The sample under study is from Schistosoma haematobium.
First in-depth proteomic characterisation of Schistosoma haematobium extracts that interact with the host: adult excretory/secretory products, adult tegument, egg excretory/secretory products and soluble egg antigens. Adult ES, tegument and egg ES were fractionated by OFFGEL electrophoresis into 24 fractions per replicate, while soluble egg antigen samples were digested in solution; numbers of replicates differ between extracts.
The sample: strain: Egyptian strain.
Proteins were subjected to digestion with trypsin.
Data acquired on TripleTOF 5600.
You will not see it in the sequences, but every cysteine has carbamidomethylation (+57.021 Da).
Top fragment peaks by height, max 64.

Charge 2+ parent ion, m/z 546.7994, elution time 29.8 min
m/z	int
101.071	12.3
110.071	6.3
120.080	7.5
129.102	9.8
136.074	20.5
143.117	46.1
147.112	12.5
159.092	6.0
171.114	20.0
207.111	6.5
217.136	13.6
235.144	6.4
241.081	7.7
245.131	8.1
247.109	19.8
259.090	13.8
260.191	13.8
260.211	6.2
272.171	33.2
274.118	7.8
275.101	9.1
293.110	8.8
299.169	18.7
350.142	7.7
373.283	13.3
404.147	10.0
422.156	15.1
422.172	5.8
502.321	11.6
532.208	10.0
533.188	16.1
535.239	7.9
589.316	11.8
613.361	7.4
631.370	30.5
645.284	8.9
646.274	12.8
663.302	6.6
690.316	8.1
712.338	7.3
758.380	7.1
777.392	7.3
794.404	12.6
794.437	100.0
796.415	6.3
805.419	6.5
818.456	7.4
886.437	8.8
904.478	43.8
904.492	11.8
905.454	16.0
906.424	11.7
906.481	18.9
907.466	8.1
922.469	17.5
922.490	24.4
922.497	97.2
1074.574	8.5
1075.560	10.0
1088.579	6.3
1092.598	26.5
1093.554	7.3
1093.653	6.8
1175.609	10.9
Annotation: y1 (147.112); y3 (373.283); y4 (502.321); y5 (631.370); y6 (794.437); y7 (922.490); b2 (171.114); b3 (299.169); y1-H2O (129.102); y5-H2O (613.361); y6-NH3 (777.392); y7-H2O (904.478); y7-NH3 (905.454); a2 (143.117); p (1092.598); YEE-H2O internal (404.147); YEE internal (422.156); YEEL internal (535.239); immonium Q (101.071); immonium Y (136.074)
ID: AVQYEELLK
Confidence: near certain
Monoisotopic mass: 1091.5863 Da; Explained intensity: 46%